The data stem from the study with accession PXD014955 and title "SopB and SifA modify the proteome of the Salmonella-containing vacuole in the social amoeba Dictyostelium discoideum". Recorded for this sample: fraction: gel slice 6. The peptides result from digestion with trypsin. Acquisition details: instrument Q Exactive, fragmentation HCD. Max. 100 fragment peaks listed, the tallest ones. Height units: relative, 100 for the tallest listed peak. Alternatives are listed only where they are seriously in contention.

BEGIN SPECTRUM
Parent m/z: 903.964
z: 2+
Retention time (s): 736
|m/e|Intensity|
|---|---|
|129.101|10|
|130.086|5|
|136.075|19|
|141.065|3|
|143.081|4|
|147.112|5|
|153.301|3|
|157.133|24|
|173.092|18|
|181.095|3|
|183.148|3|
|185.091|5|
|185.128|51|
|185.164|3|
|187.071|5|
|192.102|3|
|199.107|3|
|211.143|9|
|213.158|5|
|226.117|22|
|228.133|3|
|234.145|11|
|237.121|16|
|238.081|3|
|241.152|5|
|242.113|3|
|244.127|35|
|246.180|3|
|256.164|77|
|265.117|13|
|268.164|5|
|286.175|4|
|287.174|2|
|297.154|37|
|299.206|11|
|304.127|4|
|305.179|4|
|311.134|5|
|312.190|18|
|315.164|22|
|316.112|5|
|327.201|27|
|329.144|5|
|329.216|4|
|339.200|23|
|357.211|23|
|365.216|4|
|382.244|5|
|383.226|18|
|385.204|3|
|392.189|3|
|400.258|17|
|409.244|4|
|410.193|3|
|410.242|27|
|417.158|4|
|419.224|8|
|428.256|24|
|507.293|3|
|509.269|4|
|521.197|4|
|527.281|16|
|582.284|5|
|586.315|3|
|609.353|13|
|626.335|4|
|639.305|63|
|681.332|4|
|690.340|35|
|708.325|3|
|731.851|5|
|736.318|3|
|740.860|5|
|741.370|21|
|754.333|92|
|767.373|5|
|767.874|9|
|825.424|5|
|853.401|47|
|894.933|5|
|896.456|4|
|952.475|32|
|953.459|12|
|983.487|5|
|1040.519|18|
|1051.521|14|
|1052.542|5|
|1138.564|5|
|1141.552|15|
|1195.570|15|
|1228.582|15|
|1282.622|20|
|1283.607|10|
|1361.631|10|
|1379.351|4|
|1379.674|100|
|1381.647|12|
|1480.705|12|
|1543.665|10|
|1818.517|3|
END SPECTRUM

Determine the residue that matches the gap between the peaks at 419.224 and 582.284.
The separation is 163.060, consistent with tyrosine (Y) at residue mass 163.063.

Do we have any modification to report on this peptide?
None to report.

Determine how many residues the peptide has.
A total of 19 residues.

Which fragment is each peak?
147.112 -> y1 +K; 234.145 -> y2 +S; 305.179 -> y3 +A; 419.224 -> y4 +N; 582.284 -> y5 +Y; 639.305 -> y6 +G; 754.333 -> y7 +D; 853.401 -> y8 +V; 952.475 -> y9 +V; 1138.564 -> y11 +SV; 1282.622 -> y13 +SG; 1379.674 -> y14 +P; 690.340 -> y14++; 1480.705 -> y15 +T; 740.860 -> y15++; 185.128 -> b2 +AL; 256.164 -> b3 +A; 327.201 -> b4 +A; 129.101 -> y1-H2O; 130.086 -> y1-NH3; 287.174 -> y3-H2O; 736.318 -> y7-H2O; 681.332 -> y14-H2O++; 731.851 -> y15-H2O++; 767.373 -> y16-H2O++; 767.874 -> y16-NH3++; 410.242 -> b5-H2O; 507.293 -> b6-H2O; 157.133 -> a2; 299.206 -> a4; 143.081 -> internal-AA; 173.092 -> internal-AT; 181.095 -> internal-TP-H2O; 185.091 -> internal-PS; 199.107 -> internal-TP; 226.117 -> internal-AAT-H2O; 242.113 -> internal-PSG; 244.127 -> internal-AAT; 268.164 -> internal-SVV-H2O; 286.175 -> internal-SVV; 329.144 -> internal-PSGS; 357.211 -> internal-LAAT; 527.281 -> internal-PSGSVV; 136.075 -> imm. Y

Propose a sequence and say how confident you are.
1. ALAATPSGSVVVDGYNASK (confidence 99%)

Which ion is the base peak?
For m/z 1379.674, the assignment is y14: the last 14 residues (PSGSVVVDGYNASK), charge 1+.

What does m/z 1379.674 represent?
That's y14 at m/z 1379.674, in other words the last 14 residues (PSGSVVVDGYNASK), charge 1+.

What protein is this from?
Peroxisomal multifunctional enzyme A (mfeA, Q9NKW1, Dictyostelium discoideum), residues 315 to 333.

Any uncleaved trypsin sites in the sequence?
Missed sites: 0.